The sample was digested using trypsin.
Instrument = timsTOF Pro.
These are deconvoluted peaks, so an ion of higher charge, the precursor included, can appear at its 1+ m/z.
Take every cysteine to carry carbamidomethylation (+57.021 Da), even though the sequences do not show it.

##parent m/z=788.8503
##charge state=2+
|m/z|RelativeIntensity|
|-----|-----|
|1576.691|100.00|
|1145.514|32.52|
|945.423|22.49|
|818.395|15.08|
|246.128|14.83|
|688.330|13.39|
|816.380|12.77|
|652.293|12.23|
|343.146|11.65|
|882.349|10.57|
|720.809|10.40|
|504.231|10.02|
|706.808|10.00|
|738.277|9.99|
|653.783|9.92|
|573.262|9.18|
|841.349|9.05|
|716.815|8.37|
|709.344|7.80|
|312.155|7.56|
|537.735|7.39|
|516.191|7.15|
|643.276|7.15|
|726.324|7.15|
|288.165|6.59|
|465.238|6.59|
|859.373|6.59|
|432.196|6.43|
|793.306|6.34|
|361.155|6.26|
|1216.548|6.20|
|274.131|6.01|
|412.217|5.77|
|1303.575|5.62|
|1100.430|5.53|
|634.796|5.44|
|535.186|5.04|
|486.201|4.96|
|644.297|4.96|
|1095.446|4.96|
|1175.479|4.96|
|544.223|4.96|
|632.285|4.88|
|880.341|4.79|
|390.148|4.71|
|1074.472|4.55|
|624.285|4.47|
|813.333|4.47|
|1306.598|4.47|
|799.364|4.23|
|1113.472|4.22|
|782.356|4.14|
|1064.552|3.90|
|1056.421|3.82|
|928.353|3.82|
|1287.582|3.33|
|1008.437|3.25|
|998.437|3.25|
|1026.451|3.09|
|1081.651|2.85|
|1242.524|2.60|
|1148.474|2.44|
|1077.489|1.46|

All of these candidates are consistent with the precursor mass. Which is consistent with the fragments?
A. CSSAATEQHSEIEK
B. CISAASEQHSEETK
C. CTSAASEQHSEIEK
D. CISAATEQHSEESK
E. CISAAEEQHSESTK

Option E.

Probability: 0.99
Fragment matches: [(246.128, "a2"), (343.146, "b3-H2O"), (361.155, "b3"), (432.196, "b4"), (537.735, "y9++"), (573.262, "y10++"), (643.276, "y12-H2O++"), (652.293, "y12++"), (688.330, "y6"), (799.364, "y7-NH3"), (816.380, "y7"), (945.423, "y8"), (998.437, "a9"), (1008.437, "b9-H2O"), (1026.451, "b9"), (1074.472, "y9"), (1095.446, "b10-H2O"), (1113.472, "b10"), (1145.514, "y10"), (1216.548, "y11"), (1242.524, "b11"), (1303.575, "y12"), (1576.691, "prec")]